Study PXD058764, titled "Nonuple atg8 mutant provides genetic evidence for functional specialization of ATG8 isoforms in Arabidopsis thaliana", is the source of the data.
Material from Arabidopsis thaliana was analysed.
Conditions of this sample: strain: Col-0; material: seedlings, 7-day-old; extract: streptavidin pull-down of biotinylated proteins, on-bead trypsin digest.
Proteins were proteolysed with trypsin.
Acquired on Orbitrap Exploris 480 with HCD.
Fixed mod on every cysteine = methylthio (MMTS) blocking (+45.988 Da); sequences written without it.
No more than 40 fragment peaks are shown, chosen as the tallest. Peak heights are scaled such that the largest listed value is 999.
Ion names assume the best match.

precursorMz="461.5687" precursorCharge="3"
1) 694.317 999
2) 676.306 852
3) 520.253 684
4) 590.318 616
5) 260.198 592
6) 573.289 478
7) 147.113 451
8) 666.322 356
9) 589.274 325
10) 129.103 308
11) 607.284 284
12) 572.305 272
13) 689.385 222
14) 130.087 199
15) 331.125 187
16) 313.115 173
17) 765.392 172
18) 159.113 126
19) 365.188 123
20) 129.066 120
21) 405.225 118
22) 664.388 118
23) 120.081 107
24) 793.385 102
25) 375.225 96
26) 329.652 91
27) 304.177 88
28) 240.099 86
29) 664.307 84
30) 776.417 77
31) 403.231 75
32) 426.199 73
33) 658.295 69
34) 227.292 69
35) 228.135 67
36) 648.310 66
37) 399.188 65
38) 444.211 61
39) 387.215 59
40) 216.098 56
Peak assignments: b6 at 694.317, b6-H2O at 676.306, b4 at 520.253, y5 at 590.318, y2 at 260.198, y5-NH3 at 573.289, y1 at 147.113, a6 at 666.322, b5-H2O at 589.274, y1-H2O at 129.103, b5 at 607.284, y5-H2O at 572.305, y6 at 689.385, y1-NH3 at 130.087, int. QSD at 331.125, int. QSD-H2O at 313.115, a7 at 765.392, b3 at 405.225, imm F at 120.081, b7 at 793.385, y3 at 375.225, b2 at 304.177, y7 at 776.417, int. VQ at 228.135, int. QSDI at 444.211, b3-H2O at 387.215, int. QS at 216.098
Proposed peptides:
- RFTDSSVQSDIK	99%
Theoretical neutral mass: 1381.6838 Da
Error: +0.4 ppm
Matched intensity: 87%
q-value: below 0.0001
Source protein: Heat shock 70 kDa protein 3 (HSP70-3, O65719)
Position in protein: 80-91
Observed mass: 1381.684 Da